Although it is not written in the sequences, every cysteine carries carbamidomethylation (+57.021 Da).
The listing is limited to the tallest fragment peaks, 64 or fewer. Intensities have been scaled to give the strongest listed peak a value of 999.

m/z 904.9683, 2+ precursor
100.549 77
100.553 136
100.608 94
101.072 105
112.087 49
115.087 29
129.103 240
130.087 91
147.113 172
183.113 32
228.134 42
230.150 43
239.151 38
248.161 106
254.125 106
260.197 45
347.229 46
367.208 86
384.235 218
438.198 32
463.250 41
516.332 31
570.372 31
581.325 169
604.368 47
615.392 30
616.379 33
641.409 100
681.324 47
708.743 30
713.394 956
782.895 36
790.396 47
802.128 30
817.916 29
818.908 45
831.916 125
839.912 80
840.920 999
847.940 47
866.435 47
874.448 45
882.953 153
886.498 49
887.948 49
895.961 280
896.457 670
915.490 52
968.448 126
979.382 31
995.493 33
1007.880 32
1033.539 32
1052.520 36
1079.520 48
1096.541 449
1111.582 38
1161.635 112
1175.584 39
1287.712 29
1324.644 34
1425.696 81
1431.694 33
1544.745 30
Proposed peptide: INRTLDTTGRMSSQTK
Probability correct: 99%
Lower-ranked matches: -
Mods: none
Molecular formula: C72H129N25O27S
Intensity explained: 57%
Cleavages seen: 10 of 15
Annotation: 147.113 (y1 +K); 248.161 (y2 +T); 463.250 (y4 +SQ); 681.324 (y6 +MS); 995.493 (y9 +TGR); 1096.541 (y10 +T); 1324.644 (y12 +LD); 1425.696 (y13 +T); 228.134 (b2 +IN); 384.235 (b3 +R); 713.394 (b6 +TLD); 915.490 (b8 +TT); 831.916 (b15^2); 129.103 (y1-H2O); 130.087 (y1-NH3); 230.150 (y2-H2O); 1079.520 (y10-NH3); 782.895 (y14-NH3^2); 839.912 (y15-NH3^2); 367.208 (b3-NH3); 1111.582 (b10-NH3); 1544.745 (b14-NH3); 895.961 (precursor-H2O^2); 896.457 (precursor-NH3^2); 101.072 (imm(Q)); 112.087 (imm(R-NH3))

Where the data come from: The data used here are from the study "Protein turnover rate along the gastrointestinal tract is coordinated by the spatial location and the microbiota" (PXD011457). The sample was taken from Mus musculus. Proteins were cut into peptides with trypsin. Method used for fragmentation: HCD.